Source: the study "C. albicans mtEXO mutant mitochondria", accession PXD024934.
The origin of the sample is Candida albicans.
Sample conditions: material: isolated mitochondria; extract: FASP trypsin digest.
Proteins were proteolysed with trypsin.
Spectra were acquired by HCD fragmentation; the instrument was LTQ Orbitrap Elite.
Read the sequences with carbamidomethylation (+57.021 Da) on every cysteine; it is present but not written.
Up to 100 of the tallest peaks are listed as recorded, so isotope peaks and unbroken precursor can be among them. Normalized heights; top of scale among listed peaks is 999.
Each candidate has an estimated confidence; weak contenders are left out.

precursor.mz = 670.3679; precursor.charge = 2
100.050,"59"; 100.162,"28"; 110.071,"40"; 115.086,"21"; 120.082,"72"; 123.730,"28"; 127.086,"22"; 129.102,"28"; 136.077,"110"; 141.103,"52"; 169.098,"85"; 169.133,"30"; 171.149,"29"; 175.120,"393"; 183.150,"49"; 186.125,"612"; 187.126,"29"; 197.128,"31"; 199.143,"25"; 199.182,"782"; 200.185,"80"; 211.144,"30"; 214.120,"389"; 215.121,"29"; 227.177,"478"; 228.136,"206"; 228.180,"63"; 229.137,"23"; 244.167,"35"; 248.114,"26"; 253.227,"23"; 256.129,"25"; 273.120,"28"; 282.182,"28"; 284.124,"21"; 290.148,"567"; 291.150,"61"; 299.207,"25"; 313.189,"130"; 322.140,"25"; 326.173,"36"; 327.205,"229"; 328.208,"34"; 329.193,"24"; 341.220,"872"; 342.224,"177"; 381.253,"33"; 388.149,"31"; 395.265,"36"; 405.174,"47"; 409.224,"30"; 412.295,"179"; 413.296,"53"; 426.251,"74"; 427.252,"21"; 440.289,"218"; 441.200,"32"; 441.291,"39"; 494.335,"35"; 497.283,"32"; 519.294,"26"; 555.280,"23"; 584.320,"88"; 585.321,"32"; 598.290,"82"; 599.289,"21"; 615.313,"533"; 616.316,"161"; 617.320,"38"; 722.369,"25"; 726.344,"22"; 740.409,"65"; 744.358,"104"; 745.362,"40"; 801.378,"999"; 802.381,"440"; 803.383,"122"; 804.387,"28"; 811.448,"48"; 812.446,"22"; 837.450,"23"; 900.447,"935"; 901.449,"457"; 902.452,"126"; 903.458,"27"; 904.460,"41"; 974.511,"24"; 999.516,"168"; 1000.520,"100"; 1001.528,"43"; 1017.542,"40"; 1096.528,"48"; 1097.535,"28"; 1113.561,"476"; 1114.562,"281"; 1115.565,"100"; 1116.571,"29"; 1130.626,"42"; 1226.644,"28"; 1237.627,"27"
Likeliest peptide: IINVVGEPIDDR
Confidence: very strong, 99%
Mods: none; Chemical formula: C58H98N16O20; Theoretical neutral mass: 1338.7143 Da; Mass error: +5.2 ppm; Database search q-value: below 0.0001; Neutral mass: 1338.721 Da; Residues whose order the peaks leave open: P8-I9
What each peak is:
175.12: y1
290.15: y2
405.17: y3
615.31: y5
744.36: y6
801.38: y7
900.45: y8
999.52: y9
1113.56: y10
1226.64: y11
227.18: b2
341.22: b3
440.29: b4
273.12: y2-NH3
388.15: y3-NH3
598.29: y5-NH3
726.34: y6-H2O
1096.53: y10-NH3
199.18: a2
412.30: a4
171.15: int(VV-CO)
183.15: int(PI-CO)
186.13: int(NV-CO)
199.14: int(VV)
211.14: int(PI)
214.12: int(NV)
228.14: int(IN)
284.12: int(GEP)
313.19: int(NVV)
326.17: int(PID)
327.21: int(INV)
441.20: int(PIDD)
187.13: int(NV-CO) M+1
200.19: a2 M+1
215.12: int(NV) M+1
228.18: b2 M+1
229.14: int(IN) M+1
291.15: y2 M+1
328.21: int(INV) M+1
342.22: b3 M+1
413.30: a4 M+1
441.29: b4 M+1
599.29: y5-NH3 M+1
616.32: y5 M+1
617.32: y5 M+2
745.36: y6 M+1
802.38: y7 M+1
803.38: y7 M+2
804.39: y7 M+3
901.45: y8 M+1
902.45: y8 M+2
903.46: y8 M+3
1000.52: y9 M+1
1001.53: y9 M+2
1097.54: y10-NH3 M+1
1114.56: y10 M+1
1115.57: y10 M+2
1116.57: y10 M+3